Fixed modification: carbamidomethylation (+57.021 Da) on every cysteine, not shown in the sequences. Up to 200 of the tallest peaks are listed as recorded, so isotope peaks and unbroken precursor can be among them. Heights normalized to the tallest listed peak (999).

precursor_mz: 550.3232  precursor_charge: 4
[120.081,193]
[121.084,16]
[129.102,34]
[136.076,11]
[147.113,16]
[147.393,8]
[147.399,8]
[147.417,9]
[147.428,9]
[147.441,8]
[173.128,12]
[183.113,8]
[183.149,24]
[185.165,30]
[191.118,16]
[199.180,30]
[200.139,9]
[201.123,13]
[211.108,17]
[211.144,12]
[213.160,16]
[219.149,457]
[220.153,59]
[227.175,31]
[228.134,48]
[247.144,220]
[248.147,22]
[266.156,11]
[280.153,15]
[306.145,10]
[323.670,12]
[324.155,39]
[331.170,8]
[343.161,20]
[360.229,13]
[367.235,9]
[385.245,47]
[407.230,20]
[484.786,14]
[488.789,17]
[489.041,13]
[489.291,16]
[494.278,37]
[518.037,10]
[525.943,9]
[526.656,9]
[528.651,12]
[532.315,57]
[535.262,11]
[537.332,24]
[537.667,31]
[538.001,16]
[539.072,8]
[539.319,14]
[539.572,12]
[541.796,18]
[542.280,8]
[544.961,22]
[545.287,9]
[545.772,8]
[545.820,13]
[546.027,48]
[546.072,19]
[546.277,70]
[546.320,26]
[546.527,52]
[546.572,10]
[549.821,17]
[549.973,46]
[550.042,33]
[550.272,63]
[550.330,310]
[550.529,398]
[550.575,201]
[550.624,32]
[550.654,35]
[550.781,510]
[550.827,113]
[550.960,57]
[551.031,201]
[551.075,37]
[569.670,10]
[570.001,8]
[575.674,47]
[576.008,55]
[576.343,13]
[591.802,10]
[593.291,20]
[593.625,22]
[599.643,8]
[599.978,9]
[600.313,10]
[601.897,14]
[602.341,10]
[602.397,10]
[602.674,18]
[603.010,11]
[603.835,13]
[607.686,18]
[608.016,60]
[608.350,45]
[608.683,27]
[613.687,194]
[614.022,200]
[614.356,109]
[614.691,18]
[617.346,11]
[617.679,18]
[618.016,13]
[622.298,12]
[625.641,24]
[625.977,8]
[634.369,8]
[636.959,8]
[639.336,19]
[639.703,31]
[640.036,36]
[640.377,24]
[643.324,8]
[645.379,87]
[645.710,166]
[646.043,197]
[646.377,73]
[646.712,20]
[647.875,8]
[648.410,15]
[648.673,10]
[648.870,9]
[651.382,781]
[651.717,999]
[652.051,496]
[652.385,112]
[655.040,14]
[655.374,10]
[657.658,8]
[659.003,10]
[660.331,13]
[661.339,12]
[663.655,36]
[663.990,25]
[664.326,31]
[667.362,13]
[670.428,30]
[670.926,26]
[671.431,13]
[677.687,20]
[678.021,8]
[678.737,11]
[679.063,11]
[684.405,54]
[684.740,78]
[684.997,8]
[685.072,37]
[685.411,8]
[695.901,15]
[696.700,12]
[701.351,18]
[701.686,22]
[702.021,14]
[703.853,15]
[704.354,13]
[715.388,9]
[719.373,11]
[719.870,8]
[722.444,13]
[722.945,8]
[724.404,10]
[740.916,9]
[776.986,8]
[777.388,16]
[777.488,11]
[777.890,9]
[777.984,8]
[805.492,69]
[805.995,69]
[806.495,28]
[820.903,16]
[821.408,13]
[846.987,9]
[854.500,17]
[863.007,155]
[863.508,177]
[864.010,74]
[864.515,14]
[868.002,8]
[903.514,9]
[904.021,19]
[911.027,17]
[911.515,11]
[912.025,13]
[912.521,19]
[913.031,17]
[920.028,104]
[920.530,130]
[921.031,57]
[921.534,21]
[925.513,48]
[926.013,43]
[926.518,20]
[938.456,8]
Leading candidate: FVLNDGNVHLISLKIKPYK
ID confidence: very high, 99%
Chemical formula: C104H168N26O26
Calculated monoisotopic mass: 2197.2623 Da
Intensity explained: 56%
Bonds covered: 11 of 18
Observed mass: 2197.264 Da
Fragment assignments: 120.08 is Imm-F, 121.08 is Imm-F 13C, 129.10 is y1-H2O, 136.08 is Imm-Y, 147.11 is y1, 173.13 is int IS-CO, 183.11 is int IS-H2O, 185.17 is int VL-CO, 199.18 is int LI-CO, 200.14 is int LN-CO, 201.12 is int IS, 213.16 is int VL, 219.15 is a2, 220.15 is a2 13C, 227.18 is int LI, 228.13 is int LN, 247.14 is b2, 248.15 is b2 13C, 343.16 is int LND, 360.23 is b3, 407.23 is y3, 488.79 is y17++++, 489.04 is y17++++ 13C, 489.29 is y17++++ 13C2, 537.33 is y14+++, 537.67 is y14+++ 13C, 538.00 is y14+++ 13C2, 545.82 is parent-H2O++++, 546.07 is parent-NH3++++, 546.32 is parent-NH3++++ 13C, 546.57 is parent-NH3++++ 13C2, 575.67 is y15+++, 576.01 is y15+++ 13C, 576.34 is y15+++ 13C2, 601.90 is y10++, 602.40 is y10++ 13C, 613.69 is y16+++, 614.02 is y16+++ 13C, 614.36 is y16+++ 13C2, 614.69 is y16+++ 13C3, 648.41 is y5, 651.38 is y17+++, 651.72 is y17+++ 13C, 652.05 is y17+++ 13C2, 652.39 is y17+++ 13C3, 670.43 is y11++, 670.93 is y11++ 13C, 671.43 is y11++ 13C2, 684.41 is y18+++, 684.74 is y18+++ 13C, 685.07 is y18+++ 13C2, 685.41 is y18+++ 13C3, 776.99 is y13++, 777.49 is y13++ 13C, 777.98 is y13++ 13C2, 805.49 is y14++, 806.00 is y14++ 13C, 806.50 is y14++ 13C2, 854.50 is y15-NH3++, 863.01 is y15++, 863.51 is y15++ 13C, 864.01 is y15++ 13C2, 864.52 is y15++ 13C3, 911.03 is y16-H2O++, 911.52 is y16-NH3++, 912.03 is y16-NH3++ 13C, 912.52 is y16-NH3++ 13C2, 920.03 is y16++, 920.53 is y16++ 13C, 921.03 is y16++ 13C2, 921.53 is y16++ 13C3

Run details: Sample details: run type: standard. Spectra were acquired by HCD fragmentation. The sample consists of synthetic peptides.